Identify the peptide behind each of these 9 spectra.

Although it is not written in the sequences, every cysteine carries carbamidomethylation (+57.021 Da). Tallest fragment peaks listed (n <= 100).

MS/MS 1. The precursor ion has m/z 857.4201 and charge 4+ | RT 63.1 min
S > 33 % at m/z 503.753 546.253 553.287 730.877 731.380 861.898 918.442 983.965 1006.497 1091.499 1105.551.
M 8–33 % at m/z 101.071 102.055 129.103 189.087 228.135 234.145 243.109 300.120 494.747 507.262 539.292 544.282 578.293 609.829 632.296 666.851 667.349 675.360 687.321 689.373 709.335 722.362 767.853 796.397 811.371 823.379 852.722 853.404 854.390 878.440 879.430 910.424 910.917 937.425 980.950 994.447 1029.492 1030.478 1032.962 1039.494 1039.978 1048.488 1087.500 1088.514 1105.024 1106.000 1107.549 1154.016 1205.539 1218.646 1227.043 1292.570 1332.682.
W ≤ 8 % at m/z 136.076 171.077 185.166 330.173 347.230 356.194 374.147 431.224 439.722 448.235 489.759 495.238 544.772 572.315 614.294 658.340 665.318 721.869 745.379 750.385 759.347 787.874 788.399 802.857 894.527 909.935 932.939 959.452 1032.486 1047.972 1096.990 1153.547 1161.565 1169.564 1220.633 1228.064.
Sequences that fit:
1. TSEPLHNVQVLNQMITSKSNPGNNMACISKN | very high, 99%
Fragment assignments: 1105.551: b10+ | 918.442: y17++ | 553.287: b10++ | 1006.497: b9+ | 731.380: b13++ isotope | 503.753: b9++ | 983.965: y18++ | 730.877: b13++ | 861.898: y16++ | 1218.646: b11+ | 243.109: int(NQ) | 878.440: b8+ | 823.379: y7+ | 101.071: immonium Q | 1105.024: y20++ | 609.829: b11++ | 1205.539: y11+ | 667.349: b12++ isotope | 189.087: b2+ | 811.371: y15++ | 796.397: b14++ | 494.747: b9-H2O++ | 1332.682: b12+ | 937.425: y8+ | 722.362: b13-NH3++ | 300.120: b3-H2O+ | 228.135: int(VQ) | 1039.494: y19-NH3++ | 102.055: immonium E | 666.851: b12++ | 544.282: b10-H2O++ | 689.373: int(PLHNVQ) | 767.853: y14++ | 374.147: int(NQM) | 1047.972: y19++ | 665.318: b6+ | 1161.565: y21++ | 356.194: int(LNQ) | 787.874: b14-NH3++ | 439.722: b8++ | 909.935: y17-NH3++ | 802.857: y15-NH3++ | 330.173: y3-H2O+ | 495.238: b9-NH3++ | 658.340: b12-NH3++ | 759.347: y14-NH3++ | 544.772: b10-NH3++ | 721.869: b13-H2O++ | 171.077: b2-H2O+

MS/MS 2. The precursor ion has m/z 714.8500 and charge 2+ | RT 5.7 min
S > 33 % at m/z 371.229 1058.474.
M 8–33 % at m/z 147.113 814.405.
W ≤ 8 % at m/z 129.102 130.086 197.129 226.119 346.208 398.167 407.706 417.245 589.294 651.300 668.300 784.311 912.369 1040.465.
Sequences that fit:
1. VSLAEDPQGDAAQK | high, 90%
Fragment assignments: 371.229: b4+ | 1058.474: y10+ | 814.405: y8+ | 147.113: y1+ | 1040.465: y10-H2O+ | 130.086: y1-NH3+ | 129.102: y1-H2O+ | 417.245: y4+ | 589.294: y6+ | 398.167: int(DPQG) | 346.208: y3+ | 226.119: int(PQ) | 407.706: y8++

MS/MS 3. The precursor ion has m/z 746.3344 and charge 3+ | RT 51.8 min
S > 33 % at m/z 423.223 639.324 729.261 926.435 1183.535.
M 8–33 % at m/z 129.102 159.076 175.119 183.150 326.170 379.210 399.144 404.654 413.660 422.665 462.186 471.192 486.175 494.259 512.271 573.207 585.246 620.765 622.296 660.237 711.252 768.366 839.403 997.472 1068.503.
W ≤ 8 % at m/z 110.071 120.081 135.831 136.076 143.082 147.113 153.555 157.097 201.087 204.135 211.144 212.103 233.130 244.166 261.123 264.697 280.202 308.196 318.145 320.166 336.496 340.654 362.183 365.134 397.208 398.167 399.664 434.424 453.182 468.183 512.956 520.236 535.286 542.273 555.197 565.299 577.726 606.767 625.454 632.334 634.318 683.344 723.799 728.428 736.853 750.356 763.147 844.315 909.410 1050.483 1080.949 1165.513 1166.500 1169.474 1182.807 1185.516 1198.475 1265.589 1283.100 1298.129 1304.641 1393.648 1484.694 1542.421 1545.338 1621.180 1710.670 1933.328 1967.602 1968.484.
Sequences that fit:
1. TCHSSSSPPIDAASAEPYGFR | very high, 99%
Fragment assignments: 639.324: y5+ | 926.435: y8+ | 423.223: int(PPID) | 729.261: b7-H2O+ | 1183.535: y11+ | 839.403: y7+ | 768.366: y6+ | 997.472: y9+ | 326.170: int(PID) | 422.665: b8++ | 413.660: b8-H2O++ | 175.119: y1+ | 1068.503: y10+ | 622.296: y5-NH3+ | 399.144: b3+ | 585.246: b11++ | 471.192: b9++ | 462.186: b9-H2O++ | 620.765: b12++ | 183.150: int(PI-CO) | 159.076: int(AS) | 486.175: b4+ | 494.259: int(PPIDA) | 379.210: y3+ | 573.207: b5+ | 660.237: b6+ | 542.273: y4+ | 211.144: int(PI) | 750.356: y6-H2O+ | 362.183: y3-NH3+ | 736.853: y14-H2O++ | 308.196: int(PPI) | 320.166: y5++ | 365.134: b7-H2O++ | 318.145: int(PYG) | 136.076: immonium Y | 555.197: b5-H2O+ | 110.071: immonium H | 233.130: int(PY-CO) | 261.123: int(PY) | 909.410: y8-NH3+ | 397.208: int(PIDA) | 1166.500: y11-NH3+ | 565.299: int(PPIDAA) | 120.081: immonium F | 201.087: int(AE) | 143.082: int(AA)

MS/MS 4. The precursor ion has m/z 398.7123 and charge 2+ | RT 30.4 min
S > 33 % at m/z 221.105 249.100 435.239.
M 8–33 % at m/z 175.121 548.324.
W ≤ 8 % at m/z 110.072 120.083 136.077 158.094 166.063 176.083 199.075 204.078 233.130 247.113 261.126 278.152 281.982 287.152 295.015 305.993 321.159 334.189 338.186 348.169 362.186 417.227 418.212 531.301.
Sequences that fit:
1. (pyro)-QHIPYR | high, 95%
Fragment assignments: 249.100: b2+ | 435.239: y3+ | 221.105: a2+ | 175.121: y1+ | 548.324: y4+ | 362.186: b3+ | 418.212: y3-NH3+ | 417.227: y3-H2O+ | 233.130: int(PY-CO) | 334.189: a3+ | 338.186: y2+ | 110.072: immonium H | 261.126: int(PY) | 321.159: y2-NH3+ | 158.094: y1-NH3+ | 531.301: y4-NH3+ | 136.077: immonium Y

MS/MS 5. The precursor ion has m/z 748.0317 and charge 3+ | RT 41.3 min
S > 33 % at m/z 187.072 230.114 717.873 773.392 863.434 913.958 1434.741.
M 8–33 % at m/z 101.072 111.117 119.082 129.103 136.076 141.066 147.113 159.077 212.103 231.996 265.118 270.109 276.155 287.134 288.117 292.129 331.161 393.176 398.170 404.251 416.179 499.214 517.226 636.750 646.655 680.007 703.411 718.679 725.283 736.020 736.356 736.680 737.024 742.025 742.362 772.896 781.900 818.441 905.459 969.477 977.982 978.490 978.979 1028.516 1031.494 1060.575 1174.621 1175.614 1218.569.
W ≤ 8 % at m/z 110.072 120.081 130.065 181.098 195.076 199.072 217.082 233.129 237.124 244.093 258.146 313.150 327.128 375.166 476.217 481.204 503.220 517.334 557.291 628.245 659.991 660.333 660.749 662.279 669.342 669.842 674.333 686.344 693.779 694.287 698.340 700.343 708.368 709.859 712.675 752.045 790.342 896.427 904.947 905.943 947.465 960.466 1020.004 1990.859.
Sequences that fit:
1. ADTQTYQPYN(deam)KDWIKEKI | high, 90%
Fragment assignments: 717.873: y11++ | 913.958: y14++ | 187.072: b2+ | 1434.741: y11+ | 773.392: y12-NH3++ | 863.434: y13++ | 969.477: y15-NH3++ | 742.362: precursor-NH3+++ | 136.076: immonium Y | 159.077: a2+ | 1028.516: y16++ | 772.896: y12-H2O++ | 288.117: b3+ | 270.109: b3-H2O+ | 398.170: b4-H2O+ | 905.459: y14-NH3++ | 781.900: y12++ | 517.226: b5+ | 265.118: int(TY) | 393.176: int(QTY) | 499.214: b5-H2O+ | 742.025: precursor-H2O+++ | 331.161: int(TQT) | 977.982: y15++ | 416.179: b4+ | 1174.621: y9+ | 904.947: y14-H2O++ | 313.150: int(TQT-H2O) | 517.334: y4+ | 1020.004: y16-NH3++ | 790.342: b7-H2O+ | 662.279: b6-H2O+ | 217.082: int(DT) | 669.842: y10++ isotope | 669.342: y10++

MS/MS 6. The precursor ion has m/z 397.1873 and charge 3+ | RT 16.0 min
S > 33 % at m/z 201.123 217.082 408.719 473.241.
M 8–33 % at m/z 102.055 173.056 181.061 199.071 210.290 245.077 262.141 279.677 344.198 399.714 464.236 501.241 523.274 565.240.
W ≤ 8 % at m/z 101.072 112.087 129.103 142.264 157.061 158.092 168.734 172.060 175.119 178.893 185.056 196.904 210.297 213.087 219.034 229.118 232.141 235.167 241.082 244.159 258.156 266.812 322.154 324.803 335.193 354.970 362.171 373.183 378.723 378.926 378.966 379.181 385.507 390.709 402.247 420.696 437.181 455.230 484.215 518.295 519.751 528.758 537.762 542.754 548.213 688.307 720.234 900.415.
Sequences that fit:
1. N(deam)EEEERRAR | high, 90%
Fragment assignments: 473.241: y7++ | 408.719: y6++ | 217.082: a2+ | 464.236: y7-H2O++ | 279.677: y4++ | 344.198: y5++ | 245.077: b2+ | 399.714: y6-H2O++ | 102.055: immonium E | 528.758: y8-H2O++ | 537.762: y8++ | 335.193: y5-H2O++ | 175.119: y1+ | 158.092: y1-NH3+ | 402.247: y3+ | 112.087: immonium R-NH3

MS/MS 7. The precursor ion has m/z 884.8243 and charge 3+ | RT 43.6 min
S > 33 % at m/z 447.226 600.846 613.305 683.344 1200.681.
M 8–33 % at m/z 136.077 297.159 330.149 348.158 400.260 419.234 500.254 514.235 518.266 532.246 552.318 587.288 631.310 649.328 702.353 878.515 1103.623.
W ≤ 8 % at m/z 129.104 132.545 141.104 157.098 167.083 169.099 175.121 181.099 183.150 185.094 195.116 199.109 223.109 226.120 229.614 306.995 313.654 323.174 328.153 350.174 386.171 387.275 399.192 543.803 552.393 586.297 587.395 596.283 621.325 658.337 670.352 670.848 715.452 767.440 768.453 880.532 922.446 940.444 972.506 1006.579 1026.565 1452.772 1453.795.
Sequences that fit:
1. KTAVPTEASSPAQALPPQYQSIIVR | high, 90%
Fragment assignments: 1200.681: y10+ | 600.846: y10++ | 400.260: b4+ | 552.318: y9++ | 1103.623: y9+ | 297.159: int(PAQ) | 878.515: y7+ | 136.077: immonium Y | 1452.772: b15+ | 185.094: int(SP) | 175.121: y1+ | 670.848: b14++ isotope | 670.352: b14++ | 399.192: int(PTEA) | 226.120: int(PQ) | 972.506: b10+ | 328.153: int(PTE) | 715.452: y6+ | 587.395: y5+ | 1006.579: y8+ | 543.803: y9-NH3++ | 167.083: int(SP-H2O) | 181.099: int(PT-H2O) | 387.275: y3+ | 169.099: int(PA) | 323.174: int(PPQ) | 199.109: int(PT) | 141.104: int(PA-CO) | 195.116: int(PP) | 157.098: int(SP-CO)

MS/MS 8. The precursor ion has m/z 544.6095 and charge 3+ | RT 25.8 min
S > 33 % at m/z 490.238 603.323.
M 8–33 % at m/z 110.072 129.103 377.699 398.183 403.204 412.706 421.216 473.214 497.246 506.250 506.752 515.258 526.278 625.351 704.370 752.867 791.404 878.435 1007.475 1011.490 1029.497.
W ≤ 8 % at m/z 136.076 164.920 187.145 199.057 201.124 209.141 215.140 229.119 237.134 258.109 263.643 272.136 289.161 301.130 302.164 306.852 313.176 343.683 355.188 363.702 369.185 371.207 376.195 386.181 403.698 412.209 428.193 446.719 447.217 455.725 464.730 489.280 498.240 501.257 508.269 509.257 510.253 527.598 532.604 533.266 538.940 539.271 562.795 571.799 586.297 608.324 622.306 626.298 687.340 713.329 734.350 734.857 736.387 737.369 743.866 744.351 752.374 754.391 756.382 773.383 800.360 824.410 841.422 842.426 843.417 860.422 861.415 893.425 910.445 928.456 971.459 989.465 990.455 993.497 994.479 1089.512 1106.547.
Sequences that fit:
1. KPYHVESSTLSNRN | very high, 99%
Fragment assignments: 490.238: y4+ | 603.323: y5+ | 878.435: y8+ | 704.370: y6+ | 526.278: b4+ | 377.699: b6++ | 1007.475: y9+ | 403.204: y3+ | 791.404: y7+ | 421.216: b7++ | 1029.497: b9+ | 515.258: b9++ | 506.752: b9-H2O++ isotope | 506.250: b9-H2O++ | 1011.490: b9-H2O+ | 398.183: int(PYH) | 110.072: immonium H | 473.214: y4-NH3+ | 412.706: b7-NH3++ | 625.351: b5+ | 455.725: b8-H2O++ | 586.297: y5-NH3+ | 509.257: b4-NH3+ | 754.391: b6+ | 622.306: y11++ | 263.643: b4++ | 369.185: b6-NH3++ | 301.130: int(YH) | 187.145: int(TL-CO) | 841.422: b7+ | 1106.547: y10+ | 412.209: b7-H2O++ | 928.456: b8+ | 464.730: b8++ | 713.329: int(PYHVES) | 626.298: int(PYHVE) | 687.340: y6-NH3+ | 237.134: int(HV) | 910.445: b8-H2O+ | 302.164: y5++ | 201.124: int(LS) | 136.076: immonium Y | 313.176: b5++ | 371.207: b3-H2O+ | 386.181: y3-NH3+ | 289.161: y2+ | 539.271: precursor-NH3+++ isotope | 571.799: b10++ | 860.422: y8-H2O+ | 736.387: b6-H2O+ | 989.465: y9-H2O+ | 343.683: y6-H2O++ | 990.455: y9-NH3+ | 215.140: int(TL) | 272.136: y2-NH3+ | 562.795: b10-H2O++ | 229.119: int(VE) | 508.269: b4-H2O+ | 608.324: b5-NH3+ | 209.141: int(HV-CO) | 538.940: precursor-NH3+++ | 861.415: y8-NH3+ | 1089.512: y10-NH3+ | 737.369: b6-NH3+

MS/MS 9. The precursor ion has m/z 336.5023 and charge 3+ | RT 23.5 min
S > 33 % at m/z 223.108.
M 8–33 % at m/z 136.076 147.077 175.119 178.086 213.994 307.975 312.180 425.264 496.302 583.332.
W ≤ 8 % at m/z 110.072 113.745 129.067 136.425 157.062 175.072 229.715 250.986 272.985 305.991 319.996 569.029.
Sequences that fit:
1. SYSSSAIHR | very high, 99%
Fragment assignments: 223.108: a2+ | 136.076: immonium Y | 583.332: y5+ | 175.119: y1+ | 496.302: y4+ | 425.264: y3+ | 312.180: y2+ | 147.077: int(SS-CO) | 175.072: int(SS) | 110.072: immonium H | 157.062: int(SS-H2O)

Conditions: The sample was taken from Homo sapiens. Method used for fragmentation: HCD.